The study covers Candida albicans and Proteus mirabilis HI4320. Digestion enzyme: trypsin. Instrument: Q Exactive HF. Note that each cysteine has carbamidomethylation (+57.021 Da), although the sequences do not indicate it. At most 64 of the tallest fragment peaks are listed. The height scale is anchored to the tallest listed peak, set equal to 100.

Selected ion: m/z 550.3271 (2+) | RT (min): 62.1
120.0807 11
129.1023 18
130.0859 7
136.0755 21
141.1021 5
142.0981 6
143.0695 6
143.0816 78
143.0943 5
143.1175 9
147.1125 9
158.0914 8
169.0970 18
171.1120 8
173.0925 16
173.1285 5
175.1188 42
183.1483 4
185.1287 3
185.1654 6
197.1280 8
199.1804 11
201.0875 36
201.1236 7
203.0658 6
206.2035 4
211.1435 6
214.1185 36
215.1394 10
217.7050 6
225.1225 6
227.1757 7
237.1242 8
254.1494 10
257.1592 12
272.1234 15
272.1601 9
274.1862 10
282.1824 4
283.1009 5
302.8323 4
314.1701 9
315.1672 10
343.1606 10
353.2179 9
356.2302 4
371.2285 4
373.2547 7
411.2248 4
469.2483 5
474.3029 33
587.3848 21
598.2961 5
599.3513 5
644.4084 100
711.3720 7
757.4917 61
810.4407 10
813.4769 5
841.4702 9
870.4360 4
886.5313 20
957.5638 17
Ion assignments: 644.41 y6, 143.08 b2, 757.49 y7, 175.12 y1, 201.09 int AE, 214.12 b3, 474.30 y4, 587.38 y5, 886.53 y8, 957.56 y9, 173.09 int AE-CO, 272.12 int AAE, 257.16 y2-NH3, 315.17 a4, 254.15 int GIT-H2O, 343.16 b4, 274.19 y2, 215.14 int IT, 143.12 int LG-CO, 314.17 int AEL, 272.16 int GIT, 197.13 int IT-H2O, 171.11 int LG, 158.09 y1-NH3, 373.25 y3, 201.12 int TV, 173.13 int TV-CO, 356.23 y3-NH3, 371.23 int GITV
Peptide call: AAAELGITVVR
Match confidence: confident
Other possibilities: none found
Mods: none | Chemical formula: C48H86N14O15 | Error: -0.1 ppm | Protein match: D-lactate dehydrogenase (ldhA, B4ETR2) | Position in protein: 88-98 | Organism: Proteus mirabilis